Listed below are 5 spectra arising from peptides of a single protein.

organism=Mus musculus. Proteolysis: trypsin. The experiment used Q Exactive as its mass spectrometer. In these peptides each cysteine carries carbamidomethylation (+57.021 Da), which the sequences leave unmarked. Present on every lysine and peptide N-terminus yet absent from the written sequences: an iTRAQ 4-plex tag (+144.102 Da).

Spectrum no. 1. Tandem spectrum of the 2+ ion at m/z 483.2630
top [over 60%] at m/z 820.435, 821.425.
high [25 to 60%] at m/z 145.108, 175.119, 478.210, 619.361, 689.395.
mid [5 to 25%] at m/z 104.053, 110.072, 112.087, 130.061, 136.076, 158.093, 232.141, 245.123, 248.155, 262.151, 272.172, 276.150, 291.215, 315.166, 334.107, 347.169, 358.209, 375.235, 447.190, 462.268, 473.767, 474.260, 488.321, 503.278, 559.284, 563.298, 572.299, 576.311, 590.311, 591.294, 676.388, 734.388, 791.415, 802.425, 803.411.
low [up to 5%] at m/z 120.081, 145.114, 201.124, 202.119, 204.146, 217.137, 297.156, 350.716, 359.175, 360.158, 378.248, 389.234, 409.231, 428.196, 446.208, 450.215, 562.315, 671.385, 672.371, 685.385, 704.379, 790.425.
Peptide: SDMLLSR [high]
Explained peaks: 175.119 (y1) | 262.151 (y2) | 375.235 (y3) | 488.321 (y4) | 619.361 (y5) | 734.388 (y6) | 232.141 (b1) | 347.169 (b2) | 478.210 (b3) | 591.294 (b4) | 704.379 (b5) | 791.415 (b6) | 158.093 (y1-NH3) | 245.123 (y2-NH3) | 358.209 (y3-NH3) | 204.146 (a1) | 450.215 (a3) | 563.298 (a4) | 676.388 (a5) | 474.260 (parent-H2O^2) | 360.158 (int(DML)) | 104.053 (M immonium) | 112.087 (R-NH3 immonium) | 145.108 (cleaved tag)

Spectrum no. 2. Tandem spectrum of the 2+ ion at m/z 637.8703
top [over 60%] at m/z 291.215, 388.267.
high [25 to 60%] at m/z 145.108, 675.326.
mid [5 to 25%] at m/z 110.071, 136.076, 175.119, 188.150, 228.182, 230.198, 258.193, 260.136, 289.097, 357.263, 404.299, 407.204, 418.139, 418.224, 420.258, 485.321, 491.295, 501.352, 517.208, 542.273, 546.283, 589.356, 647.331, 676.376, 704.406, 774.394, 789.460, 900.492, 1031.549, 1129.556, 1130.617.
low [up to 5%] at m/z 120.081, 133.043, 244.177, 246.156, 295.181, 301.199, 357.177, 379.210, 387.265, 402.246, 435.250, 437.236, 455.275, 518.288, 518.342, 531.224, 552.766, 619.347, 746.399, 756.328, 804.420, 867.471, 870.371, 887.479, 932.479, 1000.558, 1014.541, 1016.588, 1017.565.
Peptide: ICQEVLPK [high]
Explained peaks: 291.215 (y1) | 388.267 (y2) | 501.352 (y3) | 258.193 (b1) | 418.224 (b2) | 546.283 (b3) | 675.326 (b4) | 774.394 (b5) | 887.479 (b6) | 420.258 (y6-H2O^2) | 230.198 (a1) | 518.288 (a3) | 647.331 (a4) | 746.399 (a5) | 289.097 (int(CQ)) | 357.177 (int(QEV)) | 418.139 (int(CQE)) | 517.208 (int(CQEV)) | 133.043 (C(cam) immonium) | 145.108 (cleaved tag)

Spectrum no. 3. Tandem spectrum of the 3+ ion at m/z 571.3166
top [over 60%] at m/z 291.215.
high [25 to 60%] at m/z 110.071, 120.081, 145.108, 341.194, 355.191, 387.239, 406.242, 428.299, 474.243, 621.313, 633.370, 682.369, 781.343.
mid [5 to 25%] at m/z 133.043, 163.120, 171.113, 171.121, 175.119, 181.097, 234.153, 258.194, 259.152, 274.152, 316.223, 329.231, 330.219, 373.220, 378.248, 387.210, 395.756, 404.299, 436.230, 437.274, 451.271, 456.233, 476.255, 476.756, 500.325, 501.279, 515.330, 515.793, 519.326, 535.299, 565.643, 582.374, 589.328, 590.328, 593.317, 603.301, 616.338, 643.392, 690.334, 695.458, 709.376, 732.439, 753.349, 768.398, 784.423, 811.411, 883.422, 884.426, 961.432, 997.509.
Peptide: LKENQEFVNFR [high]
Explained peaks: 175.119 (y1) | 436.230 (y3) | 535.299 (y4) | 682.369 (y5) | 811.411 (y6) | 258.194 (b1) | 330.219 (b3^2) | 387.239 (b4^2) | 451.271 (b5^2) | 515.793 (b6^2) | 589.328 (b7^2) | 565.643 (parent-NH3^3) | 120.081 (F immonium) | 145.108 (cleaved tag)

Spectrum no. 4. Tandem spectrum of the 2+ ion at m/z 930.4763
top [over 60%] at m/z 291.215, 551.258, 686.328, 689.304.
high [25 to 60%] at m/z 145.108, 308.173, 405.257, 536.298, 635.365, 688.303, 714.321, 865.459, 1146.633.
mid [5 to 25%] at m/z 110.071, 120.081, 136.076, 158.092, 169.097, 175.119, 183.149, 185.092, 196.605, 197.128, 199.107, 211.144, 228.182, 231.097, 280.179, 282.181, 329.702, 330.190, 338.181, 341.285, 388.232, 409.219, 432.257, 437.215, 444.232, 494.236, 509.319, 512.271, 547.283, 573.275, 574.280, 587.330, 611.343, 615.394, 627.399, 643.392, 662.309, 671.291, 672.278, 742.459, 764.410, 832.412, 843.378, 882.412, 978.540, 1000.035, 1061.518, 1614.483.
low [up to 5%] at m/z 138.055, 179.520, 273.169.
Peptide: YEGGYPALTEVMNK [high]
Explained peaks: 291.215 (y1) | 405.257 (y2) | 536.298 (y3) | 635.365 (y4) | 764.410 (y5) | 865.459 (y6) | 978.540 (y7) | 1146.633 (y9) | 308.173 (b1) | 437.215 (b2) | 494.236 (b3) | 551.258 (b4) | 714.321 (b5) | 882.412 (b7) | 388.232 (y2-NH3) | 280.179 (a1) | 409.219 (a2) | 686.328 (a5) | 169.097 (int(PA)) | 231.097 (int(TE)) | 282.181 (int(PAL)) | 512.271 (int(PALTE)) | 611.343 (int(PALTEV)) | 136.076 (Y immonium) | 145.108 (cleaved tag)

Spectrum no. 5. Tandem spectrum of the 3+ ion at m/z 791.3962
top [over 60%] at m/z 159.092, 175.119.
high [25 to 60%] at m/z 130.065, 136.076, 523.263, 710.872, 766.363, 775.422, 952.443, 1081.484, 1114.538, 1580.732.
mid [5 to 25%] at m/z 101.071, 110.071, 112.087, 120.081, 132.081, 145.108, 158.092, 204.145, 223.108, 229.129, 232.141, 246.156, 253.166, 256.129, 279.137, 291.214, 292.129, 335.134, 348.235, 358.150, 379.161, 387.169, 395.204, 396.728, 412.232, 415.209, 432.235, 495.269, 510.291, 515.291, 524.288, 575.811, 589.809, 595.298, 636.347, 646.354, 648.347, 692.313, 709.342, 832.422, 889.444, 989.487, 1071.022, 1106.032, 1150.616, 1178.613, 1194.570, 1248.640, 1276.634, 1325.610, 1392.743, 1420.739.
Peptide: SYQLRPGTMIEWGNYWAR [high]
Explained peaks: 175.119 (y1) | 246.156 (y2) | 432.235 (y3) | 595.298 (y4) | 709.342 (y5) | 766.363 (y6) | 952.443 (y7) | 1081.484 (y8) | 1194.570 (y9) | 1325.610 (y10) | 1580.732 (y13) | 989.487 (y16^2) | 1071.022 (y17^2) | 232.141 (b1) | 395.204 (b2) | 523.263 (b3) | 636.347 (b4) | 396.728 (b5^2) | 524.288 (b8^2) | 1178.613 (b9) | 589.809 (b9^2) | 646.354 (b10^2) | 1420.739 (b11) | 710.872 (b11^2) | 832.422 (b13^2) | 889.444 (b14^2) | 158.092 (y1-NH3) | 229.129 (y2-NH3) | 415.209 (y3-NH3) | 692.313 (y5-NH3) | 775.422 (b5-NH3) | 204.145 (a1) | 495.269 (a3) | 1150.616 (a9) | 1392.743 (a11) | 256.129 (int(PGT)) | 292.129 (int(YQ)) | 335.134 (int(GNY)) | 358.150 (int(WGN)) | 387.169 (int(PGTM)) | 412.232 (int(RPGT)) | 101.071 (Q immonium) | 112.087 (R-NH3 immonium) | 136.076 (Y immonium) | 159.092 (W immonium) | 145.108 (cleaved tag)

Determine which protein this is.
Protein NipSnap homolog 2 (Nipsnap2, O55126).

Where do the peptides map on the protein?
ICQEVLPK (87-94), YEGGYPALTEVMNK (125-138), LKENQEFVNFR (139-149), SDMLLSR (153-159), SYQLRPGTMIEWGNYWAR (186-203).

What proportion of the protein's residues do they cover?
The peptides cover 58 of the 281 residues, i.e. 21%.